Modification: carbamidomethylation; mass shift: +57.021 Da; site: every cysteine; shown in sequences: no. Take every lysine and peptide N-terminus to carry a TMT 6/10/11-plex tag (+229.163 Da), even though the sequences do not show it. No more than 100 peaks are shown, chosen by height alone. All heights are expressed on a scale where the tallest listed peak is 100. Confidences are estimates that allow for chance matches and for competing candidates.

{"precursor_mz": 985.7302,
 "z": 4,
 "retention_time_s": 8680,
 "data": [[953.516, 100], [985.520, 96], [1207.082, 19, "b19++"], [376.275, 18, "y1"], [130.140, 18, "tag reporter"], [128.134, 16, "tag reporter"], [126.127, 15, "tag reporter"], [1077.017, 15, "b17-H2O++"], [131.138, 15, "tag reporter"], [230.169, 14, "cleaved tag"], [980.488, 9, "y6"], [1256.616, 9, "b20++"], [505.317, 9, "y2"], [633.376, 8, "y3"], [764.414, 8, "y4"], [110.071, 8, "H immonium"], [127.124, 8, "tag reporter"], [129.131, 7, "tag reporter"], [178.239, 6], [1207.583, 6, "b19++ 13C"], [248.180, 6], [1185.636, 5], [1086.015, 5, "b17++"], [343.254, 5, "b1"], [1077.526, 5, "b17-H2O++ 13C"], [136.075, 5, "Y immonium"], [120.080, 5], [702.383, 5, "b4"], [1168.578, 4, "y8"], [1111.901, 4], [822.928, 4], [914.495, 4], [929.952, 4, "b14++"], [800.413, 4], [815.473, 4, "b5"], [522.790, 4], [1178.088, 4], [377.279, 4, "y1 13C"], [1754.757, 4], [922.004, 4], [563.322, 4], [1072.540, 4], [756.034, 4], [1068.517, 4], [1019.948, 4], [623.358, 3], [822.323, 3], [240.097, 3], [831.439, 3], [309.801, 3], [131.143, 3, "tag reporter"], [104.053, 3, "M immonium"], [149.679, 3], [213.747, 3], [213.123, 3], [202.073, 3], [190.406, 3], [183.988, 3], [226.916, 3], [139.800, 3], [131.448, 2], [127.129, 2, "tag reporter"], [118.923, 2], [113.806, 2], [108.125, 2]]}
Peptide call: LTEELQTVENGYHDNPTLEVMETSSEMQEK
Estimated probability: 90%
Lower-ranked matches: nothing close
PTMs: only the fixed ones; Calculated mass: 3938.8807 Da; Intensity explained: 44%; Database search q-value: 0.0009; From protein: Podocalyxin (PODXL, A0ABI7WQR9); Protein positions: 516-545; Organism: Felis catus; Neutral mass: 3938.892 Da; Order not fixed by the main ion series: T2-E4, Q6-D14, N15-T17, L18-E19, M21-E22, T23-S24, S25-E26

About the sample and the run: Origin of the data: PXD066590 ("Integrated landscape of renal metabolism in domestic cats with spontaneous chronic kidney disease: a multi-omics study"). Source organism: Felis catus. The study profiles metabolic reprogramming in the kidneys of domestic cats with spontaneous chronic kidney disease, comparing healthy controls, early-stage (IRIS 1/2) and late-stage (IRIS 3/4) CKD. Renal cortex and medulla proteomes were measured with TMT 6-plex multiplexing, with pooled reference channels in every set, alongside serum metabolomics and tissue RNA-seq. Recorded for this sample: material: kidney cortex. Digestion enzyme: trypsin. Acquired on Orbitrap Fusion Lumos.